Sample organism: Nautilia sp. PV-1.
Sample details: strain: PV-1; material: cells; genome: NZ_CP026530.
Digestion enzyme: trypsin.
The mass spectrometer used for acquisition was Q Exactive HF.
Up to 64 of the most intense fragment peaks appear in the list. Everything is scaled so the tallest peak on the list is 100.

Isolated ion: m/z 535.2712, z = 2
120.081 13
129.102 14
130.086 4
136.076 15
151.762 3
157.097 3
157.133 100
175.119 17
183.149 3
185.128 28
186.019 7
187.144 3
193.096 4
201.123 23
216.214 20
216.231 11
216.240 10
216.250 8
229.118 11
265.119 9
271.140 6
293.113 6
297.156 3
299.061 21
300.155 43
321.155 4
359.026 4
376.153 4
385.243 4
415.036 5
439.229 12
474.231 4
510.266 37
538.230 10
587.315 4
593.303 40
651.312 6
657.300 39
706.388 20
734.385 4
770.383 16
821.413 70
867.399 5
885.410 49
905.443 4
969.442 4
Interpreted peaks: 175.119 y1 +R, 439.229 y3 +TY, 510.266 y4 +A, 657.300 y5 +M[+15.9949], 770.383 y6 +I, 885.410 y7 +D, 185.128 b2 +AL, 300.155 b3 +D, 321.155 y2-17, 593.303 y5-64, 706.388 y6-64, 821.413 y7-64, 867.399 y7-18, 157.133 a2, 201.123 internal-LD-28, 229.118 internal-LD, 265.119 internal-TY, 376.153 internal-DIM[+15.9949], 136.076 imm. Y
Peptide call: ALDIM[+15.9949]ATYR (99%)
Modified residues: oxidation on M5; Formula: C46H76N12O15S; Theoretical neutral mass: 1068.5274 Da; Cleavages seen: 6 of 8; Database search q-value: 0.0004; Protein match: Inosine-5'-monophosphate dehydrogenase (guaB, B9L902); Protein positions: 108-116; Precursor neutral mass: 1068.528 Da; Order not shown by the fragments: A1-L2, T7-Y8